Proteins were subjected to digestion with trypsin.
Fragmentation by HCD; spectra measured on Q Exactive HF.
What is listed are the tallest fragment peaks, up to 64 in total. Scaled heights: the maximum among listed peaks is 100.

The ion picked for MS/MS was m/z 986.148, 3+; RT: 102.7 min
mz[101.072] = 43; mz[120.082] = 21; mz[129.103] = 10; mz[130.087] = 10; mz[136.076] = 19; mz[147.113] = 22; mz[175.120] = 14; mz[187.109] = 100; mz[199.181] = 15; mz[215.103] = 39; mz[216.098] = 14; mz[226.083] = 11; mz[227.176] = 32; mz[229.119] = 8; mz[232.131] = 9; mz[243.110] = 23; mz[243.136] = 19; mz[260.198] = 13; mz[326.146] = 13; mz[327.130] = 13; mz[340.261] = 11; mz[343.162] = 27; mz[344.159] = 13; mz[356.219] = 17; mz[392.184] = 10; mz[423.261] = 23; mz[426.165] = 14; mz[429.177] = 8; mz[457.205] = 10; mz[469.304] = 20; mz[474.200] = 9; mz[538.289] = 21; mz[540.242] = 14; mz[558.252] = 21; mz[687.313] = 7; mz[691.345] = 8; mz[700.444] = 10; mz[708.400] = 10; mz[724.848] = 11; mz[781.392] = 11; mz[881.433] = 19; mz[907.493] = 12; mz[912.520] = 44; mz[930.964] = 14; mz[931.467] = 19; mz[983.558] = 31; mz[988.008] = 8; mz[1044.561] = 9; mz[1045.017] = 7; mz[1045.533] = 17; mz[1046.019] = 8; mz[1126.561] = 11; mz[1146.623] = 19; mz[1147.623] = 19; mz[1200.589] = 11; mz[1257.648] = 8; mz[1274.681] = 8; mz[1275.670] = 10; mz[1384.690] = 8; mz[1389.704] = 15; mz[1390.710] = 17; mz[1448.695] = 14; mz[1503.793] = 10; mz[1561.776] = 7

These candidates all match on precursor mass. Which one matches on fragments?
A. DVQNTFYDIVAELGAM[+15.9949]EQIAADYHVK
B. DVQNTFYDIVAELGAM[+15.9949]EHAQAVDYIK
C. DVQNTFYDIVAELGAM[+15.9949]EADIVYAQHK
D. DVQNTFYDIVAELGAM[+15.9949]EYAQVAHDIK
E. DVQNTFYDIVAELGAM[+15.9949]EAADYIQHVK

B - DVQNTFYDIVAELGAM[+15.9949]EHAQAVDYIK.

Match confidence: 99%
Labelled peaks: 147.113: y(1) +K, 260.198: y(2) +I, 423.261: y(3) +Y, 538.289: y(4) +D, 708.400: y(6) +AV, 907.493: y(8) +AQ, 1044.561: y(9) +H, 1448.695: y(13), 724.848: y(13)²⁺, 1561.776: y(14) +L, 781.392: y(14)²⁺, 881.433: y(16)²⁺ +AE, 930.964: y(17)²⁺ +V, 1045.017: y(19)²⁺ +DI, 1126.561: y(20)²⁺ +Y, 215.103: b(2) +DV, 343.162: b(3) +Q, 457.205: b(4) +N, 558.252: b(5) +T, 129.103: y(1)-H2O, 130.087: y(1)-NH3, 1384.690: y(13)-CH4SO, 540.242: b(5)-H2O, 687.313: b(6)-H2O, 187.109: a(2), 216.098: int. NT, 229.119: int. DI, 243.110: int. QN, 243.136: int. EL, 326.146: int. QNT-H2O, 344.159: int. QNT, 392.184: int. YDI, 426.165: int. FYD, 101.072: imm Q, 120.082: imm F, 136.076: imm Y, 931.467: y(17)²⁺ isotope